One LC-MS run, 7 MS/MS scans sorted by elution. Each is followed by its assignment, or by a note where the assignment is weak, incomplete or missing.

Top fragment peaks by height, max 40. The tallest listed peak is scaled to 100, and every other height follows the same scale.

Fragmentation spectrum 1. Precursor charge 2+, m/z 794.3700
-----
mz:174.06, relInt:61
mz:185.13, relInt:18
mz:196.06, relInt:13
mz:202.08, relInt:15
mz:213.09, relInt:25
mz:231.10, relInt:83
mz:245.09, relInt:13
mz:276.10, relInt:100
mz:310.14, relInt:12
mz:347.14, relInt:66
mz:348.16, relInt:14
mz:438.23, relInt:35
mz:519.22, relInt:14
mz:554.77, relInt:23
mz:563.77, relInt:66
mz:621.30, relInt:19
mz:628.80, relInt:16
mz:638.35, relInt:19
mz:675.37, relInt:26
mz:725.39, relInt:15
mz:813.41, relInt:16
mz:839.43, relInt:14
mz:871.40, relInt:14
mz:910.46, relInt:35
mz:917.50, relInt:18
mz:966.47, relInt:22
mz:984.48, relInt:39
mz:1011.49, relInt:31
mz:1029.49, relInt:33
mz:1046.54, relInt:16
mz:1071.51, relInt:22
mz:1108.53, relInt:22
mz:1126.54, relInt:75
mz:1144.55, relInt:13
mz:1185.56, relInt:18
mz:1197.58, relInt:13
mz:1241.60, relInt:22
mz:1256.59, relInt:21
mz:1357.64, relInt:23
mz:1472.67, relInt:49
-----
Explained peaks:
- 202.08: int. SN
- 213.09: y_2-H2O
- 231.10: y_2
- 276.10: b_2
- 310.14: int. PPD
- 347.14: b_3
- 438.23: int. PPDK
- 563.77: y_11-H2O^2
- 621.30: y_12^2
- 628.80: b_12^2
- 638.35: int. PPDKSI
- 871.40: b_8
- 966.47: b_9-H2O
- 984.48: b_9
- 1029.49: y_10-H2O
- 1071.51: b_10
- 1126.54: y_11-H2O
- 1144.55: y_11
- 1185.56: b_11
- 1241.60: y_12
- 1256.59: b_12
- 1357.64: b_13
- 1472.67: b_14
Candidate peptides:
  GW[Dioxidation]APPDKSISNATDP, highly likely
PTMs: dioxidation on W2
Share of listed intensity explained: 69%
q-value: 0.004
Precursor neutral mass: 1586.725 Da

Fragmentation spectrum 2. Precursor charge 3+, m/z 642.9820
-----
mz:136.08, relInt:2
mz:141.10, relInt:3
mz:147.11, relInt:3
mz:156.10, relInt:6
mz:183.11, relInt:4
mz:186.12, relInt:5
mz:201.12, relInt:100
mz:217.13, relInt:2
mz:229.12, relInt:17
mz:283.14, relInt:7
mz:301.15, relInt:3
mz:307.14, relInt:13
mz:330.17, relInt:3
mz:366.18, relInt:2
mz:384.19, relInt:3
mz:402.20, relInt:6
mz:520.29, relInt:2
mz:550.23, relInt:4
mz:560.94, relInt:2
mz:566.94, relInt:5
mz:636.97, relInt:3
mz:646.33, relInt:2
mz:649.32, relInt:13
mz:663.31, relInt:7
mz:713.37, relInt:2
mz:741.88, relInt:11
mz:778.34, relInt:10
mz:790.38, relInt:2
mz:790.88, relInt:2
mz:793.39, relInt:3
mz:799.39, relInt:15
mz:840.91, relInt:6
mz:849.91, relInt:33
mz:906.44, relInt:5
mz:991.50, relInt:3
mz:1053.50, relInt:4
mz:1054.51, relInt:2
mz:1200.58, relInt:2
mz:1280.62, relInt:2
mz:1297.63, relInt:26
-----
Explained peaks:
- 147.11: y_1
- 186.12: int. GK
- 201.12: a_2
- 229.12: b_2
- 301.15: int. N[Deamidated]GK
- 307.14: y_2
- 330.17: b_3
- 402.20: int. TN[Deamidated]GK
- 520.29: int. KPFF
- 550.23: y_4
- 566.94: y_14^3
- 636.97: prec-H2O^3
- 649.32: y_10^2
- 663.31: y_5
- 713.37: y_11^2
- 741.88: y_12^2
- 778.34: y_6
- 790.38: y_13-H2O^2
- 790.88: y_13-NH3^2
- 799.39: y_13^2
- 840.91: y_14-H2O^2
- 849.91: y_14^2
- 906.44: y_7
- 1053.50: y_8
- 1200.58: y_9
- 1297.63: y_10
Candidate peptides:
  DITN[Deamidated]GKPFFKDINEC[Carbamidomethyl]K, almost certain
PTMs: deamidation on N4 and carbamidomethylation on C15
Share of listed intensity explained: 88%
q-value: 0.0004
Precursor neutral mass: 1925.924 Da

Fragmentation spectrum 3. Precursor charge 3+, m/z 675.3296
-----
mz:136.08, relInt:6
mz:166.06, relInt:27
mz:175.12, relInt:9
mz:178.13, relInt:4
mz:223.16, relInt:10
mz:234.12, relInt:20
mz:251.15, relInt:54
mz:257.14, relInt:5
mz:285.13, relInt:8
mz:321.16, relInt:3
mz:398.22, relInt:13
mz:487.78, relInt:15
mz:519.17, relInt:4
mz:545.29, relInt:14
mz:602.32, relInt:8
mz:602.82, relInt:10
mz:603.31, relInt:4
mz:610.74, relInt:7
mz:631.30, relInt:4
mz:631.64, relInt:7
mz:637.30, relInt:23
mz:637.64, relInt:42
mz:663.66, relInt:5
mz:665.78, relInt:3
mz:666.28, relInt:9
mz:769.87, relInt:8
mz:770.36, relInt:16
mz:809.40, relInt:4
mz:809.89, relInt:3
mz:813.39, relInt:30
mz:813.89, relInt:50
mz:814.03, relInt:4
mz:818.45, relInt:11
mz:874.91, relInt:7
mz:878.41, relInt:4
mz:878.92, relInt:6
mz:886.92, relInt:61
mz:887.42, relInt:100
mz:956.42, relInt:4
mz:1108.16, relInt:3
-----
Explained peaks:
- 136.08: immonium Y
- 175.12: y_1
- 223.16: a_2
- 234.12: b_4-H2O^2
- 251.15: b_2
- 257.14: int. HF-CO
- 285.13: int. HF
- 321.16: y_2-NH3
- 398.22: b_3
- 487.78: y_8^2
- 545.29: y_9^2
- 602.82: y_10^2
- 637.64: y_16^3
- 770.36: y_13^2
- 813.89: y_14^2
- 818.45: y_7
- 878.41: y_15-H2O^2
- 878.92: y_15-H2O^2 isotope
- 887.42: y_15^2
Candidate peptides:
  IHFSGYDN[Deamidated]DRPGNLVYR, more likely than not
  IHFSGYDNDRPGNLVYR selected as M+1, less likely
Either deamidation, or the instrument picked a heavier isotope.
Precursor neutral mass: 2022.967 Da

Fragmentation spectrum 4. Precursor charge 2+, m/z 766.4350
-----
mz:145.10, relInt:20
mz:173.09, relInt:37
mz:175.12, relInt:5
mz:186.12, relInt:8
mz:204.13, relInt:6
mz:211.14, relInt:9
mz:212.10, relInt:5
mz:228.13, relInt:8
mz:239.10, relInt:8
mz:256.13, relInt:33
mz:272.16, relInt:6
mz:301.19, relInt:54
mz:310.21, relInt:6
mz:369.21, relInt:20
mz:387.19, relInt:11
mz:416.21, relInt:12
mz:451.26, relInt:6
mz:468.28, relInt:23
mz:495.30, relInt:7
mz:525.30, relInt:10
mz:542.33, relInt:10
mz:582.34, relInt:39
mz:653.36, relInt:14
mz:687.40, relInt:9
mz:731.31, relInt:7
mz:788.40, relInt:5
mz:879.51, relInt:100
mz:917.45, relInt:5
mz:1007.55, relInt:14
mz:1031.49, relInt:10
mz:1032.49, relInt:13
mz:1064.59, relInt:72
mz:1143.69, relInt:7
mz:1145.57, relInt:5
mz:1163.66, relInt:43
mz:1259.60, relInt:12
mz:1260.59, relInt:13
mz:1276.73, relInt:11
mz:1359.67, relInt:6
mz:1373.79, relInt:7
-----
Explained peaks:
- 175.12: y_1
- 211.14: int. PI
- 212.10: int. PGG
- 228.13: a_2
- 256.13: b_2
- 310.21: int. PIV
- 369.21: b_3
- 468.28: b_4
- 495.30: int. PIVGQ
- 525.30: b_5
- 582.34: y_6
- 653.36: b_6
- 687.40: y_14^2
- 879.51: y_9
- 1064.59: y_11
- 1163.66: y_12
- 1276.73: y_13
- 1373.79: y_14
Candidate peptides:
  [Carbamidomethyl]-TPIVGQPSIPGGPVR, more likely than not
Precursor neutral mass: 1530.855 Da

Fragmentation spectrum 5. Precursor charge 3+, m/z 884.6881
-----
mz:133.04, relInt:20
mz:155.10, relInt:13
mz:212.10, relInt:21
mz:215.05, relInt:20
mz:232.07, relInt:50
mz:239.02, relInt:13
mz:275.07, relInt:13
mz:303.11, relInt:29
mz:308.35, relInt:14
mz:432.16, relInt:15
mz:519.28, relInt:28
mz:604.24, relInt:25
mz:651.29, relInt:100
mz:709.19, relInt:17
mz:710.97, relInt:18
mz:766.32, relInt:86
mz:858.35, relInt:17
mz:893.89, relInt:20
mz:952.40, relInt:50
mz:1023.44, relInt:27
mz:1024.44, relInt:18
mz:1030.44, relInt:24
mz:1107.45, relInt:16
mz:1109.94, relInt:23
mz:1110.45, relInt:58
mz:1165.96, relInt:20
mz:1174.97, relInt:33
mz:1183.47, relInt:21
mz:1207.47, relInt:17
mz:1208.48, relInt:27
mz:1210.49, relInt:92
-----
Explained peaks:
- 133.04: immonium C(cam)
- 232.07: b_2
- 303.11: b_3
- 432.16: b_4
- 604.24: b_10^2
- 651.29: y_6
- 766.32: y_7
- 952.40: y_8
- 1023.44: y_9
- 1109.94: y_18^2
- 1165.96: y_19-NH3^2
- 1183.47: y_10
- 1207.47: b_10
- 1208.48: b_10 isotope
Candidate peptides:
  AC[Carbamidomethyl]AEC[Carbamidomethyl]C[Carbamidomethyl]LARDPYC[Carbamidomethyl]AWDGSAC[Carbamidomethyl]TR selected as M+2, highly likely
PTMs: carbamidomethylation on C2, carbamidomethylation on C5, carbamidomethylation on C6, carbamidomethylation on C13 and carbamidomethylation on C20
Share of listed intensity explained: 54%
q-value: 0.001
Precursor neutral mass: 2651.042 Da (M+2 peak)

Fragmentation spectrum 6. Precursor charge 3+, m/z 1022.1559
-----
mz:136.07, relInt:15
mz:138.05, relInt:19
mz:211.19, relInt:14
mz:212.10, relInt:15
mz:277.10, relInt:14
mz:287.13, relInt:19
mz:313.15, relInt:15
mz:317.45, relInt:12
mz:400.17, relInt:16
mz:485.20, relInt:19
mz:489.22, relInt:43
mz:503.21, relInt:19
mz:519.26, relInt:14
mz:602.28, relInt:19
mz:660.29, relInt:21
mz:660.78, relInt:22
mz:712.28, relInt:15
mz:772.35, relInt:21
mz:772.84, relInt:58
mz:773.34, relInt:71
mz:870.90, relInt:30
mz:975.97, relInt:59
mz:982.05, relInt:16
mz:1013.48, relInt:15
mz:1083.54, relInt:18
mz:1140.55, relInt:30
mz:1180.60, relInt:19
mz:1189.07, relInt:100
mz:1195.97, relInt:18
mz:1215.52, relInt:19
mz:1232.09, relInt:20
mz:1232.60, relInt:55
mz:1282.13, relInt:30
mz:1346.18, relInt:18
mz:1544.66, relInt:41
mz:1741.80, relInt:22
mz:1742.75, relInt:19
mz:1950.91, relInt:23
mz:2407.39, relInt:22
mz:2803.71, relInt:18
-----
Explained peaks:
- 287.13: int. SAQ
- 485.20: b_5-H2O
- 489.22: y_4
- 503.21: b_5
- 602.28: b_6
- 660.29: y_11^2
- 772.84: y_13^2
- 773.34: y_13^2 isotope
- 870.90: y_15^2
- 975.97: y_17^2
- 1232.09: y_22^2
- 1232.60: y_22^2 isotope
- 1544.66: y_13
- 1950.91: y_17
Candidate peptides:
  SESAQVSPNTIPLPVPQPNTC[Carbamidomethyl]KDN[Deamidated]GPC[Carbamidomethyl]R, highly likely
PTMs: carbamidomethylation on C21, deamidation on N24 and carbamidomethylation on C27
Share of listed intensity explained: 47%
Precursor neutral mass: 3063.446 Da

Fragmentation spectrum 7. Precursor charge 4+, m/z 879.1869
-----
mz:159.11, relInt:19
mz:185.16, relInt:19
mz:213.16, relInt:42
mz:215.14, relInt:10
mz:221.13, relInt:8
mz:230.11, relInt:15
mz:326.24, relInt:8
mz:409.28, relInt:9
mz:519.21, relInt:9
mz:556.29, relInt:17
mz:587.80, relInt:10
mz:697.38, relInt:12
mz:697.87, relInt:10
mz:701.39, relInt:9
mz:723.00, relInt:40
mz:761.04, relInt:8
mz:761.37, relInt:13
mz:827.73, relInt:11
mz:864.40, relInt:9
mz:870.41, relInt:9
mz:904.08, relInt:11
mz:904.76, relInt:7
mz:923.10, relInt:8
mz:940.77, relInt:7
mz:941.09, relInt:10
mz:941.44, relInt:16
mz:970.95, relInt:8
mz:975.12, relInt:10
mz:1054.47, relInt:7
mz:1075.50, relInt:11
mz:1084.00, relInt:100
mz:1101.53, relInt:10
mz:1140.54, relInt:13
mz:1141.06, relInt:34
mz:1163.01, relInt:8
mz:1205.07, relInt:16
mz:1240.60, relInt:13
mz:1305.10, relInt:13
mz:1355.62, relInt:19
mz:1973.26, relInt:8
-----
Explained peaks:
- 185.16: a_2
- 213.16: b_2
- 215.14: int. LT
- 230.11: int. TQ
- 326.24: b_3
- 409.28: b_4-H2O
- 556.29: y_9^2
- 697.38: y_12^2
- 701.39: y_5
- 723.00: y_18^3
- 870.41: y_22^3
- 904.08: y_23^3
- 970.95: y_16^2
- 1075.50: y_18-NH3^2
- 1084.00: y_18^2
- 1140.54: y_19^2
- 1205.07: y_20^2
- 1240.60: y_21^2
- 1305.10: y_22^2
- 1355.62: y_23^2
Candidate peptides:
  VLLTFTQTEAELPEEEC[Carbamidomethyl]EGPKPPTDRPC[Carbamidomethyl]LR selected as M+1, highly likely
PTMs: carbamidomethylation on C17 and carbamidomethylation on C28
Share of listed intensity explained: 64%
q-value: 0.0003
Precursor neutral mass: 3512.718 Da (M+1 peak)

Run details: Sampled organism(s): Mus musculus. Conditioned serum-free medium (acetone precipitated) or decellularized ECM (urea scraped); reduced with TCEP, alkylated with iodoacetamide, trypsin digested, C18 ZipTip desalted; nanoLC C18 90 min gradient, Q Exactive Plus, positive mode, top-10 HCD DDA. Cleavage enzyme: trypsin. The spectra were recorded with HCD fragmentation.